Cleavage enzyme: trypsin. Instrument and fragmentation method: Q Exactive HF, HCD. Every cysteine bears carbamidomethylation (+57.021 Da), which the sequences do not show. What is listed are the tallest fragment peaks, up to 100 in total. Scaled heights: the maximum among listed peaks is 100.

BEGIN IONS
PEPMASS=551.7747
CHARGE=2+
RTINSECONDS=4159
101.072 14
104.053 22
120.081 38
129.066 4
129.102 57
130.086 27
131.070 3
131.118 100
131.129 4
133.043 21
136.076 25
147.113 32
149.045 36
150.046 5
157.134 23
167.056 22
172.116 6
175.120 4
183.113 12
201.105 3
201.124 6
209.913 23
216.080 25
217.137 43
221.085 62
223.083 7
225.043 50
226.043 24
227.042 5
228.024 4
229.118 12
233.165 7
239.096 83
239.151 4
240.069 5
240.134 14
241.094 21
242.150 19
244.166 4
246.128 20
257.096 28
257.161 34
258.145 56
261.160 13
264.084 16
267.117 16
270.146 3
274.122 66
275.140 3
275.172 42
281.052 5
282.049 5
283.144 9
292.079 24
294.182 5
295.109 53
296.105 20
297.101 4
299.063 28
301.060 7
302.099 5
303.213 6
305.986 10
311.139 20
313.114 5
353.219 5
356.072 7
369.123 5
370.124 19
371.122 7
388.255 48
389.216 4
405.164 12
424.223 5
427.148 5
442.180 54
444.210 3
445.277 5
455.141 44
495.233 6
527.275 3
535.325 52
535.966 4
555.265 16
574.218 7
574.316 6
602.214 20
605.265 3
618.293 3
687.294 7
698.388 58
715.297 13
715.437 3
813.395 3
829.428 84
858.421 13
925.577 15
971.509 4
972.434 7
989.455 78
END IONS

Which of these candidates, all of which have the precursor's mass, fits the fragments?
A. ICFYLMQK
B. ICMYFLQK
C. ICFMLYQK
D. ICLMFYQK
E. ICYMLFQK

B, i.e. ICMYFLQK. Ion types: b and y; matched: 6 for A, 11 for B, 6 for C, 6 for D and 7 for E.

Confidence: very high
Marked peaks: 829.428 = y_6, 989.455 = y_7, 274.122 = b_2, 698.388 = y_5, 129.102 = y_1-H2O, 258.145 = y_2-NH3, 442.180 = MYF internal, 535.325 = y_4, 388.255 = y_3, 455.141 = CMY internal, 275.172 = y_2, 120.081 = imm. F, 257.161 = y_2-H2O, 147.113 = y_1, 130.086 = y_1-NH3, 136.076 = imm. Y, 104.053 = imm. M, 133.043 = imm. C(cam), 246.128 = a_2, 602.214 = CMYF internal, 555.265 = MYFL internal, 101.072 = imm. Q, 715.297 = b_5, 405.164 = b_3, 972.434 = y_7-NH3, 495.233 = y_7(2+), 424.223 = YFL internal, 389.216 = FLQ internal